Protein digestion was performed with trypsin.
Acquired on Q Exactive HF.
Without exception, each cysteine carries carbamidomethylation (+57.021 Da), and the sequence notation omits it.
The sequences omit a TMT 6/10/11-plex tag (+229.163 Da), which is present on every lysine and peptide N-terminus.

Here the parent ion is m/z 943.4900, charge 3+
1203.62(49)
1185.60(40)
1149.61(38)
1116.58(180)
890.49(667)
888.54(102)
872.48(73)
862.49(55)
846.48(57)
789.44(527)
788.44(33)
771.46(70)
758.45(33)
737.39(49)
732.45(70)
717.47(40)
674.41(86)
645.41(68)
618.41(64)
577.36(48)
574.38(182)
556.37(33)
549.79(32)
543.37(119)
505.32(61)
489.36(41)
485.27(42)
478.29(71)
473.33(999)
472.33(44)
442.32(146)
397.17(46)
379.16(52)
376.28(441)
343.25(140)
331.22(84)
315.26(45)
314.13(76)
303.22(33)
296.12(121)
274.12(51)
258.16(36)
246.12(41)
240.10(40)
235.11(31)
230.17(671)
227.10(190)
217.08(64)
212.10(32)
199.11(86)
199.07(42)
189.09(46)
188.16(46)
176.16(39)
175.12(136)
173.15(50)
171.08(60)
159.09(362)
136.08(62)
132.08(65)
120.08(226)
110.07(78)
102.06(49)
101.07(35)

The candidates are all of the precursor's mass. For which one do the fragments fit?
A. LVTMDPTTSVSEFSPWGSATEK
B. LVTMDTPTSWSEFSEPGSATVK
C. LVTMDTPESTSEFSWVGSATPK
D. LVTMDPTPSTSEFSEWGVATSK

(C)
b and y ions that find a matching peak: 7 for A, 8 for B, 14 for C and 6 for D.

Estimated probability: 0.99
Fragment matches: 473.33: y2, 230.17: cleaved tag, 890.49: b6, 789.44: b5, 376.28: y1, 159.09: imm W, 120.08: imm F, 227.10: int PE, 574.38: y3, 1116.58: b8, 442.32: b2, 343.25: b1, 296.12: int DTP-H2O, 543.37: b3, 888.54: y7, 199.11: int TP, 674.41: b4, 314.13: int DTP, 872.48: b6-H2O, 732.45: y5, 771.46: y6-H2O, 645.41: y4, 217.08: int DT, 171.08: int ST-H2O, 862.49: a6, 274.12: int SW, 102.06: imm E, 1203.62: b9, 189.09: int ST, 315.26: a1, 199.07: int DT-H2O, 246.12: int SW-CO, 1185.60: b9-H2O, 556.37: y3-H2O, 235.11: int FS